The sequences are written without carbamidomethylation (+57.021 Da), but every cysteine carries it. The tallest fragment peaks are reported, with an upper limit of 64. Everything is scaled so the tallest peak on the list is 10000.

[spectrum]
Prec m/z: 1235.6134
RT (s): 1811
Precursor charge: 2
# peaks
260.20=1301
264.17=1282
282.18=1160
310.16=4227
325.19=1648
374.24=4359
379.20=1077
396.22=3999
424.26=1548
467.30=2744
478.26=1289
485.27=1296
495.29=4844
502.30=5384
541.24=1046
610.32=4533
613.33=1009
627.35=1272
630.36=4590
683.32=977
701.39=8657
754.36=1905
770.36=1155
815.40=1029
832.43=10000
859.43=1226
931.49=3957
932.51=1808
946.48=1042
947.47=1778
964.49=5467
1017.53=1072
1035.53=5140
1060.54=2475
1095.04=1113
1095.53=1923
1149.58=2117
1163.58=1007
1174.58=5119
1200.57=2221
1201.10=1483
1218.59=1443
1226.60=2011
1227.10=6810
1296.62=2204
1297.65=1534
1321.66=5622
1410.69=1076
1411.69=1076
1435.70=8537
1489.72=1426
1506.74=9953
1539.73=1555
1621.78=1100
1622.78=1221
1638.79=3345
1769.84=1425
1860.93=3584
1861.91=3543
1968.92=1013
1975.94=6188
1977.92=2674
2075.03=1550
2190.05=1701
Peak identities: 260.20 = y2 | 374.24 = y3 | 502.30 = y4 | 630.36 = y5 | 701.39 = y6 | 832.43 = y7 | 931.49 = y8 | 1060.54 = y9 | 1174.58 = y10 | 1321.66 = y11 | 1435.70 = y12 | 1506.74 = y13 | 1860.93 = y14 | 1975.94 = y15 | 2075.03 = y16 | 1095.04 = y17++ | 282.18 = b3 | 396.22 = b4 | 495.29 = b5 | 610.32 = b6 | 964.49 = b7 | 1035.53 = b8 | 1149.58 = b9 | 1296.62 = b10 | 1410.69 = b11 | 1539.73 = b12 | 770.36 = b12++ | 1638.79 = b13 | 1769.84 = b14 | 1968.92 = b16 | 485.27 = y4-NH3 | 613.33 = y5-NH3 | 815.40 = y7-NH3 | 1489.72 = y13-NH3 | 264.17 = b3-H2O | 379.20 = b4-NH3 | 478.26 = b5-NH3 | 946.48 = b7-H2O | 947.47 = b7-NH3 | 1017.53 = b8-H2O | 1621.78 = b13-NH3 | 467.30 = a5 | 1226.60 = prec-H2O++ | 1227.10 = prec-NH3++ | 325.19 = internal-PIN | 424.26 = internal-PINV | 541.24 = internal-DK(+226.08)A | 683.32 = internal-NVDK(+226.08) | 1095.53 = y17++ isotope | 1411.69 = b11 isotope | 1622.78 = b13-NH3 isotope
Suggested sequence: APINVDK(+226.08)ANFNEVMAQQNLK
Assignment confidence: leaning
Observed mass: 2469.212 Da

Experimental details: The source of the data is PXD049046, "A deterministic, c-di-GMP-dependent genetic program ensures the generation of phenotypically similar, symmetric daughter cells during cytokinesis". This sample is of Myxococcus xanthus origin. Peptides were produced with trypsin as the protease. Tandem mass spectra were obtained on Orbitrap Exploris 480 by means of HCD fragmentation.